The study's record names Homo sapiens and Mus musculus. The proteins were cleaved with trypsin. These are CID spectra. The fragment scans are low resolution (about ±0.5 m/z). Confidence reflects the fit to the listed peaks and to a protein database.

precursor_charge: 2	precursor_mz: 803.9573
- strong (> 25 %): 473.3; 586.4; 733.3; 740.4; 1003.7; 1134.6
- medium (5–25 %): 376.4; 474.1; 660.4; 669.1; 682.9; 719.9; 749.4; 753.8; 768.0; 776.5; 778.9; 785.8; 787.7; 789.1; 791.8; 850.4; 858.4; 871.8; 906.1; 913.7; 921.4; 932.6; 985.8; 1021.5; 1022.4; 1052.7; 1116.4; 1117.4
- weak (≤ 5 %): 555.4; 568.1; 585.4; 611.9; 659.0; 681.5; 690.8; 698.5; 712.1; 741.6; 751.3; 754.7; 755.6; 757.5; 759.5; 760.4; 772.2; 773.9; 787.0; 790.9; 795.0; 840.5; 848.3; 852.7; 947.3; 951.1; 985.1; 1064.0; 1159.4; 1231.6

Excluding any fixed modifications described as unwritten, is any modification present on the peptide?
Yes, it carries a TMT 6/10/11-plex tag on K12.

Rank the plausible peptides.
EALQLMATYLPK(+229.16) - near certain, 99%

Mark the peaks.
y1	376.4
y2	473.3
b5	555.4
y3	586.4
b7-NH3	740.4
y4	749.4
b7	757.5
prec-H2O(2+)	795.0
b8-H2O	840.5
y5	850.4
b8	858.4
b9	1021.5
b9+i	1022.4
y7	1052.7
b10	1134.6
b11	1231.6

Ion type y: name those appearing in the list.
y1, y2, y3, y4, y5 and y7.

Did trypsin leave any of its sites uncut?
Zero missed sites.

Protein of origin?
26S proteasome non-ATPase regulatory subunit 1 (PSMD1, Q99460, Homo sapiens), residues 418 to 429 (not unique: other genes encoding it, 1).

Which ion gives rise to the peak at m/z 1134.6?
Peak m/z 1134.6 -> b10: the first 10 residues (EALQLMATYL), charge 1+.